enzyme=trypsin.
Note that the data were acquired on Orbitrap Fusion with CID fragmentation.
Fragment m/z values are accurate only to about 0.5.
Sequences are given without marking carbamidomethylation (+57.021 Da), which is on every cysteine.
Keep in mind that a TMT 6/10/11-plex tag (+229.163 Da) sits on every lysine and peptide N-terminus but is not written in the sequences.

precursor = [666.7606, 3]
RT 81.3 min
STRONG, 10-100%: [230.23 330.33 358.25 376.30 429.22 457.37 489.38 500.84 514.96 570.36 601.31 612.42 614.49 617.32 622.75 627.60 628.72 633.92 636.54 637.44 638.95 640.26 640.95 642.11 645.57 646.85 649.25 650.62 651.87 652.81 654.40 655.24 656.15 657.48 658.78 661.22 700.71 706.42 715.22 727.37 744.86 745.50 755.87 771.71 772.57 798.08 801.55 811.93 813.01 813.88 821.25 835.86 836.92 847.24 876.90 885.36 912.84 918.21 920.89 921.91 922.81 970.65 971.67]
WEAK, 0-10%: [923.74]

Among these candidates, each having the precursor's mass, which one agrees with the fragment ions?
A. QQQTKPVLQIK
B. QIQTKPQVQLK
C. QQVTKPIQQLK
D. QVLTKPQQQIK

Selected: D, QVLTKPQQQIK. Number of matched b and y ions: 10 for A, 9 for B, 10 for C and 15 for D.

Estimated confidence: near certain
Fragment assignments: 330.33 (a1), 358.25 (b1), 376.30 (y1), 457.37 (b2), 489.38 (y2), 514.96 (b5++ or y9+++), 570.36 (b3), 617.32 (y3), 627.60 (b7++), 654.40 (b4-NH3), 715.22 (y8++), 745.50 (y4), 771.71 (y9++), 811.93 (b10++ or y10-H2O++), 821.25 (y10++), 970.65 (y6), 971.67 (y6 isotope)